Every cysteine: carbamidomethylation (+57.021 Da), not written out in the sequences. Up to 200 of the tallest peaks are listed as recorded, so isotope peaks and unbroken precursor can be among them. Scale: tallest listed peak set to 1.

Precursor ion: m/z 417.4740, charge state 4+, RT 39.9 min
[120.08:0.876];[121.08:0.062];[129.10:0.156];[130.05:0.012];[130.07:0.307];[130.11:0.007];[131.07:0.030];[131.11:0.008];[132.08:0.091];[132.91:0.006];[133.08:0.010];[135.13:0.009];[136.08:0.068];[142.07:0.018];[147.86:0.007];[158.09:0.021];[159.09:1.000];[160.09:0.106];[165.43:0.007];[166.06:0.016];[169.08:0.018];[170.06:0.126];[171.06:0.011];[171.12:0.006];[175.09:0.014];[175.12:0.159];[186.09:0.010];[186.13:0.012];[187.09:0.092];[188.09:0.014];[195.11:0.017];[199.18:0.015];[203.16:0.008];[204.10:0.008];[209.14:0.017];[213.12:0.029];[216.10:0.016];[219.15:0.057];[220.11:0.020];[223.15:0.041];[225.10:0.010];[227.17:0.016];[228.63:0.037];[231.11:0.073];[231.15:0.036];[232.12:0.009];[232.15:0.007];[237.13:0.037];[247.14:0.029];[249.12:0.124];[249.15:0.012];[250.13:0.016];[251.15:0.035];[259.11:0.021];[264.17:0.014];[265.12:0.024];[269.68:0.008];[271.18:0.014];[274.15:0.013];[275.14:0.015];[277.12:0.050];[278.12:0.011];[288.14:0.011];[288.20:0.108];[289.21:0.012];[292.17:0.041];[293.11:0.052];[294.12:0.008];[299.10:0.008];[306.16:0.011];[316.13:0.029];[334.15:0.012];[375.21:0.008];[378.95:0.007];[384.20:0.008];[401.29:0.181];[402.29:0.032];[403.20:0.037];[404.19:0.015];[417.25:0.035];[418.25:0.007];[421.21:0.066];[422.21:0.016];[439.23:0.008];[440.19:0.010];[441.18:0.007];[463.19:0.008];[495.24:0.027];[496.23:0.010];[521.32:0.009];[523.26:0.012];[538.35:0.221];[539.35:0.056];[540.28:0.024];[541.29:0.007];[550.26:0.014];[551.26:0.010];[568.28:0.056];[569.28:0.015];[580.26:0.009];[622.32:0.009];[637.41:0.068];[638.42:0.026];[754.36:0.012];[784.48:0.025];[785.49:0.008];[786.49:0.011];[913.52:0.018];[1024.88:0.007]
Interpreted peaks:
175.12	y1
288.20	y2
401.29	y3
538.35	y4
269.68	y4(2+)
637.41	y5
784.48	y6
913.52	y7
292.17	b2
421.21	b3
568.28	b4
754.36	b5
158.09	y1-17
271.18	y2-17
521.32	y4-17
274.15	b2-18
275.14	b2-17
403.20	b3-18
550.26	b4-18
264.17	a2
540.28	a4
199.18	int II-28
209.14	int VH-28
219.15	int FV-28
223.15	int HI-28
227.17	int II
237.13	int VH
247.14	int FV
249.12	int EF-28
251.15	int HI
259.11	int EF-18
265.12	int YE-28
277.12	int EF
288.14	int WE-28
293.11	int YE
306.16	int FW-28
316.13	int WE
334.15	int FW
384.20	int FVH
463.19	int EFW
120.08	immonium F
136.08	immonium Y
159.09	immonium W
121.08	immonium F 13C
160.09	immonium W 13C
250.13	int EF-28 13C
278.12	int EF 13C
289.21	y2 13C
294.12	int YE 13C
402.29	y3 13C
422.21	b3 13C
539.35	y4 13C
541.29	a4 13C
569.28	b4 13C
638.42	y5 13C
785.49	y6 13C
ID: KYEFWEFVHIIR
Confidence: high
Chemical formula: C83H115N19O18
Calculated monoisotopic mass: 1665.8667 Da
Mass error: +0.1 ppm
Matched intensity: 73%
Order taken from the database: K1-Y2

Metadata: The protease here was trypsin. Acquired on Q Exactive HF with HCD.